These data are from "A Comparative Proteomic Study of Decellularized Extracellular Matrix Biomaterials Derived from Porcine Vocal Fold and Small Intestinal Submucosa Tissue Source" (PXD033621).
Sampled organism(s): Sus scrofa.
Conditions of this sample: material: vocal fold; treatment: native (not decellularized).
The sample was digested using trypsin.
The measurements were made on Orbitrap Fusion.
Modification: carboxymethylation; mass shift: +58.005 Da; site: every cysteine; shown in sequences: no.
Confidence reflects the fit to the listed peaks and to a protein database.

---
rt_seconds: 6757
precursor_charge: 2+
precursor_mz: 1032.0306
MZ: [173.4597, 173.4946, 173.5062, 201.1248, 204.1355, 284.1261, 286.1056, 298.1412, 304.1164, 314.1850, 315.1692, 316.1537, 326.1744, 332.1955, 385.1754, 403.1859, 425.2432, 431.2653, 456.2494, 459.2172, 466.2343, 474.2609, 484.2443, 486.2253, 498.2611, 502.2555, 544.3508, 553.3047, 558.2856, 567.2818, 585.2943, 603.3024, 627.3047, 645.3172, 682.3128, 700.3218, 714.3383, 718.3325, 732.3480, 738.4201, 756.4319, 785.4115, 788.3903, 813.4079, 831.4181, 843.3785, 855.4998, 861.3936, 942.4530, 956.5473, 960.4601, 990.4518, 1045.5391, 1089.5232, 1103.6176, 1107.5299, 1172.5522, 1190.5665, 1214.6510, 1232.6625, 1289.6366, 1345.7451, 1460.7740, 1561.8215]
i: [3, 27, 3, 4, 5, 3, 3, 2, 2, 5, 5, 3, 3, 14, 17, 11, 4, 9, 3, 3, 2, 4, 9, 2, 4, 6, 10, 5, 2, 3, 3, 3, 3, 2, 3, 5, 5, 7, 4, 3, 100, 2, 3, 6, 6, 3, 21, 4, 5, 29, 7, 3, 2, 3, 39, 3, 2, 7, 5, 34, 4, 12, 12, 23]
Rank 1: VTDSVTDLEFTVPDLVQGK
Match confidence: confident
Mods: none
Intensity explained: 83%
Bonds covered: 15 of 18
Precursor neutral mass: 2062.047 Da
Identified fragments:
756.4319: y7
1103.6176: y10
1232.6625: y11
956.5473: y9
1561.8215: y14
855.4998: y8
385.1754: b4-H2O
332.1955: y3
1460.7740: y13
1345.7451: y12
403.1859: b4
544.3508: y5
484.2443: b5-H2O
431.2653: y4
718.3325: b7
960.4601: b9
1190.5665: b11-H2O
813.4079: b8-H2O
502.2555: b5
831.4181: b8
942.4530: b9-H2O
204.1355: y2
700.3218: b7-H2O
314.1850: y3-H2O
1214.6510: y11-H2O
553.3047: internal PDLVQ
315.1692: y3-NH3
474.2609: a5
1289.6366: b12-H2O
425.2432: internal VPDL
201.1248: b2
1089.5232: b10-H2O
316.1537: b3
286.1056: internal TDS-H2O
456.2494: internal DLVQ
1107.5299: b10
603.3024: b6
738.4201: y7-H2O
585.2943: b6-H2O
326.1744: internal PDL
298.1412: b3-H2O
304.1164: internal TDS